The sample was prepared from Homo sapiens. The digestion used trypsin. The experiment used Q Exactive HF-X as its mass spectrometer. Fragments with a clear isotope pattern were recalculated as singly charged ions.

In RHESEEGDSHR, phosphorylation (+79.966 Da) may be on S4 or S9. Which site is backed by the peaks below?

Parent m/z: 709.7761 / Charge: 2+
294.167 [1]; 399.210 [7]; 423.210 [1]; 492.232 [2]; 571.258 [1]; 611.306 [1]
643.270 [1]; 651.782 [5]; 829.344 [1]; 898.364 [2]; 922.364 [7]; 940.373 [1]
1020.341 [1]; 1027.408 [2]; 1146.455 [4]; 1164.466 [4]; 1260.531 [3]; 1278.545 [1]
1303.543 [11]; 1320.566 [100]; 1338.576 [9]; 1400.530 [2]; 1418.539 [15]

Fits S4, not S9: y3 at 399.210, y7 at 829.344 and b8 at 1020.341. The answer is S4, corresponding to RHES(+79.97)EEGDSHR.

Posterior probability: 99%
Peak assignments:
* 294.17 = b2
* 399.21 = y3
* 423.21 = b3
* 492.23 = b4-H3PO4
* 571.26 = y5
* 829.34 = y7
* 898.36 = y8-H3PO4
* 922.36 = b8-H3PO4
* 1020.34 = b8
* 1027.41 = y9-H3PO4
* 1146.46 = b10-H3PO4
* 1164.47 = y10-H3PO4
* 1418.54 = p